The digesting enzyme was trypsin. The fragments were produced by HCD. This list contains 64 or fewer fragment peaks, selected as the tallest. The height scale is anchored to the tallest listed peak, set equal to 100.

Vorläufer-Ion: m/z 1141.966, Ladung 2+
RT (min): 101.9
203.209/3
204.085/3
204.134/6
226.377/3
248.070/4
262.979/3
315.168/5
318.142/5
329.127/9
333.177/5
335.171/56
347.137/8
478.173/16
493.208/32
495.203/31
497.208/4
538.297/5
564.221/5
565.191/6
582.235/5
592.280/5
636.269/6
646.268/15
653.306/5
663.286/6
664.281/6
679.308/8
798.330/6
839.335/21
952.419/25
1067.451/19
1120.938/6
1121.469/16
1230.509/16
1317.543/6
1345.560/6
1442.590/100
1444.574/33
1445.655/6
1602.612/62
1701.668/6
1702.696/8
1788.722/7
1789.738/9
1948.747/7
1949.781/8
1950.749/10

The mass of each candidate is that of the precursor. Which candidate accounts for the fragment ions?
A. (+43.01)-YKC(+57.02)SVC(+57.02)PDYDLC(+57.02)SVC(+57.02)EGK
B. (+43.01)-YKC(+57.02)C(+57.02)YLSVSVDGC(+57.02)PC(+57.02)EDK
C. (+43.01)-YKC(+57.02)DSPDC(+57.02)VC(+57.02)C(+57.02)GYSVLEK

Answer: A
Matched b and y ions stand at 19 for A, 4 for B and 4 for C.

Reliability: high, 99%
Peak assignments: 204.134 y2 +GK | 333.177 y3 +E | 493.208 y4 +C(+57.02) | 592.280 y5 +V | 679.308 y6 +S | 839.335 y7 +C(+57.02) | 952.419 y8 +L | 1067.451 y9 +D | 1230.509 y10 +Y | 1442.590 y12 +PD | 1602.612 y13 +C(+57.02) | 1701.668 y14 +V | 1788.722 y15 +S | 1948.747 y16 +C(+57.02) | 335.171 b2 +(+43.01)-YK | 495.203 b3 +C(+57.02) | 582.235 b4 +S | 1444.574 b11 | 1950.749 b15 | 315.168 y3-H2O | 318.142 b2-NH3 | 478.173 b3-NH3 | 564.221 b4-H2O | 663.286 b5-H2O | 664.281 b5-NH3 | 248.070 internal C(+57.02)S | 329.127 internal C(+57.02)SV-H2O | 347.137 internal C(+57.02)SV | 1789.738 y15 iso1